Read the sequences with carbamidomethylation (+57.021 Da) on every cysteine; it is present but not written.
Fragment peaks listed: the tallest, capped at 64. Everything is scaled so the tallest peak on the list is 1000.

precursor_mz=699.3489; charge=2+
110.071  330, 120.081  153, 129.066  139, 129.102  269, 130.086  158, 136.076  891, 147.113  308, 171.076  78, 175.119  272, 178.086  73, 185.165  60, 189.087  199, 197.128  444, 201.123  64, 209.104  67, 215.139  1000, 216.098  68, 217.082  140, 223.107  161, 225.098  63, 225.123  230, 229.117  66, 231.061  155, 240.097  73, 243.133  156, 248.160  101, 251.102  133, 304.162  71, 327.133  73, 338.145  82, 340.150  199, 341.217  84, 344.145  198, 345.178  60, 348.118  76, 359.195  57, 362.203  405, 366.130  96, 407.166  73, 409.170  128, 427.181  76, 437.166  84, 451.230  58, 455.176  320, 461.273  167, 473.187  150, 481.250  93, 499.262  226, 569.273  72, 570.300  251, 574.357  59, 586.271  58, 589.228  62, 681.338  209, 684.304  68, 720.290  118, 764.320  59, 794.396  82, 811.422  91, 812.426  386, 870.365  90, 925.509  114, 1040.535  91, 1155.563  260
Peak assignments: imm. H at 110.071, y1-H2O at 129.102, y1-NH3 at 130.086, y1 at 147.113, internal-ID-CO at 201.123, internal-AH at 209.104, a2 at 215.139, internal-SQ at 216.098, internal-HS at 225.098, b2-H2O at 225.123, internal-ID at 229.117, internal-DD at 231.061, b2 at 243.133, internal-EAH at 338.145, b3-H2O at 340.150, internal-IDD at 344.145, y3-NH3 at 345.178, y3 at 362.203, internal-IEAH at 451.230, b4-H2O at 455.176, b4 at 473.187, y4-H2O at 481.250, y4 at 499.262, y5 at 570.300, b5 at 586.271, b6-H2O at 681.338, y7 at 812.426, y8 at 925.509, y9 at 1040.535, y10 at 1155.563
Top hit: EIDDLIEAHSQK 0.99
Mods: none; Calculated mass: 1396.6834 Da; Bond coverage: 8 of 11; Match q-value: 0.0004; Neutral mass: 1396.683 Da; Order taken from the database: E1-I2, I6-E7, S10-Q11

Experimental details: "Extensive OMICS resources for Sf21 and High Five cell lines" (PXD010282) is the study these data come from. Species in the dataset: Spodoptera frugiperda and Trichoplusia ni. Conditions of this sample: strain: Sf21; material: cells; extract: tryptic peptides, high pH reversed-phase prefractionated; method: MaxQuant Andromeda peak list, HCD FTMS. Protein digestion was performed with trypsin. Peaks come from MaxQuant's processed lists, in which most multiply charged fragments are given as 1+.